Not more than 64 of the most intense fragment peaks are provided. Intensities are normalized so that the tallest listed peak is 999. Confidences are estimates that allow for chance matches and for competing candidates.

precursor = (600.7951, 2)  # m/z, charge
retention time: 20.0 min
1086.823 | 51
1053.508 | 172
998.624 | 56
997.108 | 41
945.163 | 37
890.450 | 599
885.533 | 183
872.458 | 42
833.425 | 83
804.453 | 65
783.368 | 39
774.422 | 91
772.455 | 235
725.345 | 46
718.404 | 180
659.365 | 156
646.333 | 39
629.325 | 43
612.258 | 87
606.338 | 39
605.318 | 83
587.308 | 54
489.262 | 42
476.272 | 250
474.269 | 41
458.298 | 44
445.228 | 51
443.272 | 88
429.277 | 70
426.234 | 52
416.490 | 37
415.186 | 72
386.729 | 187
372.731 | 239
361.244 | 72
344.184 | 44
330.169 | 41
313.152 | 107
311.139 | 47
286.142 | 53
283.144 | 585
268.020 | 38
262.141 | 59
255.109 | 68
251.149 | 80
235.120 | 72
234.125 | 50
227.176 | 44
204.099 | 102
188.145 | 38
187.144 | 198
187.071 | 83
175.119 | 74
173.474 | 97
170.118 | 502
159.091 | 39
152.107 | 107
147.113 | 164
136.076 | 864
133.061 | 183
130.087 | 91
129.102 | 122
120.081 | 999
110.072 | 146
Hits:
- FYGDLEK(+86.04)DK, probability 0.90
Calculated monoisotopic mass: 1199.5710 Da; Share of listed intensity explained: 52%; Backbone bonds with an ion: 8 of 8; Protein: Calreticulin (Calr, P14211); Order taken from the database: none
Peak annotations:
* 120.081 = imm F
* 129.102 = y1-H2O+
* 130.087 = y1-NH3+
* 136.076 = imm Y
* 147.113 = y1+
* 262.141 = y2+
* 283.144 = a2+
* 286.142 = GDL internal
* 311.139 = b2+
* 330.169 = K(+86.04)D internal
* 344.184 = EK(+86.04) internal
* 415.186 = GDLE internal
* 476.272 = y3+
* 587.308 = y4-H2O+
* 605.318 = y4+
* 718.404 = y5+
* 833.425 = y6+
* 890.450 = y7+
* 1053.508 = y8+

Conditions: The specimen is from Mus musculus. Protein digestion was performed with trypsin. Instrument: Q Exactive Plus, HCD.